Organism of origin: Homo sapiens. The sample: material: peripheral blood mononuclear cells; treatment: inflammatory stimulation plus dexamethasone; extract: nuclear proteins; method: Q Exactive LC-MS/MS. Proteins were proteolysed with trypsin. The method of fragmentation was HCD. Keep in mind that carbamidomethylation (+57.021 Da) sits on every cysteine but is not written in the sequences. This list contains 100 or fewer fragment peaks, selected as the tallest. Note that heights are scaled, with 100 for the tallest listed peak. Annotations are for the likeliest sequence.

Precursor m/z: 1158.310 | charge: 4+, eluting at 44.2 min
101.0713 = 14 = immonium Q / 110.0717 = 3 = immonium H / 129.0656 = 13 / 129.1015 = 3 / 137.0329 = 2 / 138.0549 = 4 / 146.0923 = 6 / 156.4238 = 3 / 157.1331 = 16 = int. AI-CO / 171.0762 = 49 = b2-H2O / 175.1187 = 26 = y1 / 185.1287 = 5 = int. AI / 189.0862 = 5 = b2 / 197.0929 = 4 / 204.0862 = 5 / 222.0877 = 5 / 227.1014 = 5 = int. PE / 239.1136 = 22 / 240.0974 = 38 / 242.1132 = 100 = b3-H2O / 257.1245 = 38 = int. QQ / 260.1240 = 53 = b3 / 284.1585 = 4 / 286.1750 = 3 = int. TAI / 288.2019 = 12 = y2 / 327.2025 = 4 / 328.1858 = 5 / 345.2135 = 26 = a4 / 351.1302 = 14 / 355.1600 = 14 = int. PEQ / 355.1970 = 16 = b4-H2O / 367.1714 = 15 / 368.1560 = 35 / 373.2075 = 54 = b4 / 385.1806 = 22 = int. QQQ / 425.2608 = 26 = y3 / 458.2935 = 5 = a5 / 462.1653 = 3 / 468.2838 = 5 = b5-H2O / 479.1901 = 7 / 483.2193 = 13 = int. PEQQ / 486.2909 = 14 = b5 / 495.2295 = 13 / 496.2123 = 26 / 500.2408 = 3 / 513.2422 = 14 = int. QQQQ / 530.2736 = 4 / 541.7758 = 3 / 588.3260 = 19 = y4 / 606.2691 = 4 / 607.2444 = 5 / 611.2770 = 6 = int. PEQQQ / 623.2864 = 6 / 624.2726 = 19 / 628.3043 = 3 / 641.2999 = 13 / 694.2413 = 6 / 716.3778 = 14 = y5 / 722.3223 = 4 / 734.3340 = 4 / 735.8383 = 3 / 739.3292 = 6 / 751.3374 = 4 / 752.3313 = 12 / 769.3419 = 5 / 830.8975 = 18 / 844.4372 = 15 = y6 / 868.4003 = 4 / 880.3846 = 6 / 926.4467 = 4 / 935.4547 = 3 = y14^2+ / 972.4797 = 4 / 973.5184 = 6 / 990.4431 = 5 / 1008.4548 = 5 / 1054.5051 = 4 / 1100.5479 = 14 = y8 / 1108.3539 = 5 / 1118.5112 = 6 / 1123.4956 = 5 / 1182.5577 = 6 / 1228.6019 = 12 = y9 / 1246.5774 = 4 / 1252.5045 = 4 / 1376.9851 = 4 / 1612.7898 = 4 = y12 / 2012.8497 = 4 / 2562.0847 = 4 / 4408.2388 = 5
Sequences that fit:
1. STAILPEQQQQQQQQQQQQQQQQQQ[Deamidated]QQQQQQQQYHIR (confidence 15%)
2. STAILPEQQQQQQQQQQQQQQQQQ[Deamidated]QQQQQQQQQYHIR (confidence 15%)
Precursor neutral mass: 4629.211 Da